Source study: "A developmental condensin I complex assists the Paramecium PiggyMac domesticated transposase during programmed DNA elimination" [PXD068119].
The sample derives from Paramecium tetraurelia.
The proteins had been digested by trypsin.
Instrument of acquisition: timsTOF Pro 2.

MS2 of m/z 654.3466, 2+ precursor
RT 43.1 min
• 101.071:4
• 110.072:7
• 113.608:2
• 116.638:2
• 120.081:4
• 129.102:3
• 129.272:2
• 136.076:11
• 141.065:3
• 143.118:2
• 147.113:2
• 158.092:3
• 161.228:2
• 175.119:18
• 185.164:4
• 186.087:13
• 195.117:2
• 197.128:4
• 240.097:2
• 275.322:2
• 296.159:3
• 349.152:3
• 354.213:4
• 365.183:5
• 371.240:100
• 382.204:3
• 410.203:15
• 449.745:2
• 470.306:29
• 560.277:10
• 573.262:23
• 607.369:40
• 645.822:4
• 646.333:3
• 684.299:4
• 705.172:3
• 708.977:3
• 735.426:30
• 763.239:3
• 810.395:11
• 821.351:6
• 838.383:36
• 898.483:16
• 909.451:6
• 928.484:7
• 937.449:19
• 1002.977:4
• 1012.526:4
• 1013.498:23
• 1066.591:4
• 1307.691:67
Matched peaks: 175.119 [y(1) +R]; 371.240 [y(3) +PV]; 470.306 [y(4) +V]; 607.369 [y(5) +H]; 735.426 [y(6) +Q]; 898.483 [y(7) +Y]; 449.745 [y(7)++]; 1012.526 [y(8) +N]; 296.159 [b(3) +(pyro)-QLA]; 410.203 [b(4) +N]; 573.262 [b(5) +Y]; 838.383 [b(7) +QH]; 937.449 [b(8) +V]; 158.092 [y(1)-NH3]; 354.213 [y(3)-NH3]; 684.299 [b(6)-NH3]; 821.351 [b(7)-NH3]; 197.128 [a(2)]; 382.204 [a(4)]; 909.451 [a(8)]; 645.822 [parent-NH3++]; 186.087 [int AN]; 349.152 [int ANY]; 101.071 [Q immonium]; 110.072 [H immonium]; 136.076 [Y immonium]
Candidates:
1. (pyro)-QLANYQHVPVR (0.99)
PTMs: cyclisation to pyroglutamate on the N-terminus
Formula: C59H90N18O16
Theoretical neutral mass: 1306.6782 Da
Matched intensity: 70%
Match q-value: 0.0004
Species: Paramecium tetraurelia
Precursor neutral mass: 1306.679 Da
Stretches of unproven order: Q1-A3, P9-V10